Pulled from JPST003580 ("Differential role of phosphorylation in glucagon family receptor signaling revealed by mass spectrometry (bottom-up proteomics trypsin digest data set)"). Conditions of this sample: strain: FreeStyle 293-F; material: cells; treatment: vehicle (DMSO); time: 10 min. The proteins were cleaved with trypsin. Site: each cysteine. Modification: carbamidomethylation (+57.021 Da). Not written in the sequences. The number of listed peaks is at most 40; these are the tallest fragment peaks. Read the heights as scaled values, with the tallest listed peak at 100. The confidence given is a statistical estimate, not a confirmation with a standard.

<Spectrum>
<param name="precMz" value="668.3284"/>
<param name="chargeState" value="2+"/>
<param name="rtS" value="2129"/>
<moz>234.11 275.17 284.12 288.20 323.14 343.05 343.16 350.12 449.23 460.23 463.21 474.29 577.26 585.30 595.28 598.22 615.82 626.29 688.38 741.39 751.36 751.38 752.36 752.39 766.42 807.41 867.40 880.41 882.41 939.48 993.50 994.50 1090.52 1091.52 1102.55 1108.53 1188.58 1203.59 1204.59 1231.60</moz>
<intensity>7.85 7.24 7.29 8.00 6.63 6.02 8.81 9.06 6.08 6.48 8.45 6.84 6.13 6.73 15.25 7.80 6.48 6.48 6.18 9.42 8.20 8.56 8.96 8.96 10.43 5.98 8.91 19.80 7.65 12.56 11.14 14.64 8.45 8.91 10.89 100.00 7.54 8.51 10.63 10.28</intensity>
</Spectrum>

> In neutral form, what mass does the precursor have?
1334.642 Da, the result of (m/z minus 1.00728) times 2.

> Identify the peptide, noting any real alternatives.
#1 NLDIERPTYTN (confidence 99%)

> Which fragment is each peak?
234.11 y2
595.28 y5
751.38 y6
880.41 y7
993.50 y8
1108.53 y9
343.16 b3
585.30 b5
741.39 b6
939.48 b8
1102.55 b9
1203.59 b10
577.26 y5-H2O
1090.52 y9-H2O
1091.52 y9-NH3
1204.59 y10-NH3

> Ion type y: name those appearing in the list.
y2, y5, y6, y7, y8 and y9.